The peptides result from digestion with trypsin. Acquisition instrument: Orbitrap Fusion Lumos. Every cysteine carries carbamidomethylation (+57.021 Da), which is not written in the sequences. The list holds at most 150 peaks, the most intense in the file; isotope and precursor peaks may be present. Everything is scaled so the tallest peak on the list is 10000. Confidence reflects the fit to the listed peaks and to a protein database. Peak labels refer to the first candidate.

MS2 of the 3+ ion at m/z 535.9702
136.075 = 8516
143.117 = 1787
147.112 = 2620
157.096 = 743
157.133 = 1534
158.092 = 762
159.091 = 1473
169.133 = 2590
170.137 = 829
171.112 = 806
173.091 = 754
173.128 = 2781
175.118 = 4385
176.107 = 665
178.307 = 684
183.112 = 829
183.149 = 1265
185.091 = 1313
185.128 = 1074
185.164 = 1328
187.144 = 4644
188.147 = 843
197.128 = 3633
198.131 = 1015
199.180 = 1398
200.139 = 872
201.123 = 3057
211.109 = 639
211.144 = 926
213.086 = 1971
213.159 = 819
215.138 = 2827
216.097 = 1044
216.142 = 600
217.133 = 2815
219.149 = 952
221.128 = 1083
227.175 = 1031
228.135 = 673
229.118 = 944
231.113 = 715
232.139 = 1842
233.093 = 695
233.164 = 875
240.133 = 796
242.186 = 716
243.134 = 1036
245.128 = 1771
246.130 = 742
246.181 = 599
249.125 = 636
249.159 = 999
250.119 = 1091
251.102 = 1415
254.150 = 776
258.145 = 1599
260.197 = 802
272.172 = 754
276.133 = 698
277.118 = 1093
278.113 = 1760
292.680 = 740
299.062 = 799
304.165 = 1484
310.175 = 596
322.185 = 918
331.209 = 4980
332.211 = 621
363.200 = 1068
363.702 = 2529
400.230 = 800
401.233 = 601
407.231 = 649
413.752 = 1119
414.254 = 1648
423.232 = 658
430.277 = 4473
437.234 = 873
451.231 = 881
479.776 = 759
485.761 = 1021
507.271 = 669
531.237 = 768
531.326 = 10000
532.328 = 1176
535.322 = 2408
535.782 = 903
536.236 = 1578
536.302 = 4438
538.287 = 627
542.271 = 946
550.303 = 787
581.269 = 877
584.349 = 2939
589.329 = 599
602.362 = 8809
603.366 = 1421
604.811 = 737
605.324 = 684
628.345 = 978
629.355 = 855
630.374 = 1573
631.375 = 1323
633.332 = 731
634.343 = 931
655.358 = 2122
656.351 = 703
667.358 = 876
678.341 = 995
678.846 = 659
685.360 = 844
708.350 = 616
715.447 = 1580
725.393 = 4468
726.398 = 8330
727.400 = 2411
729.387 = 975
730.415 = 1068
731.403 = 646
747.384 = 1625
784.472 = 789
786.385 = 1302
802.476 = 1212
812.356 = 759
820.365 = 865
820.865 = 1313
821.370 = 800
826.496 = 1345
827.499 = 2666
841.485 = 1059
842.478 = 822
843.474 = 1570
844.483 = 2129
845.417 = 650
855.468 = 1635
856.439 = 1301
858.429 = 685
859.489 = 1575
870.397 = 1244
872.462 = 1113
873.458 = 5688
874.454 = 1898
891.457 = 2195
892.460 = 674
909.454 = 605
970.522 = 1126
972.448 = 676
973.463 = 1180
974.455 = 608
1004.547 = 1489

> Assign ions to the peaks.
175.12: y1, 232.14: y2, 331.21: y3, 430.28: y4, 531.33: y5, 602.36: y6, 715.45: y7, 802.48: y8, 859.49: y9, 242.19: b2, 891.46: b8, 1004.55: b9, 538.29: b10++, 158.09: y1-NH3, 292.68: y6-H2O++, 784.47: y8-H2O, 841.49: y9-H2O, 842.48: y9-NH3, 729.39: b6-H2O, 873.46: b8-H2O, 240.13: internal-GSL-H2O, 258.15: internal-GSL, 136.08: imm. Y, 332.21: y3 13C, 532.33: y5 13C, 603.37: y6 13C, 874.45: b8-H2O 13C, 892.46: b8 13C

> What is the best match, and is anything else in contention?
LKDINYGSLATVVGR (0.99)

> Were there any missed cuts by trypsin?
No cut occurred after K2, so the count is 1.

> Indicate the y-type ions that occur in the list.
y1, y2, y3, y4, y5, y6, y7, y8 and y9.

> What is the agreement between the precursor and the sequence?
Against the calculated m/z of 535.9701, the error is +0.1 ppm.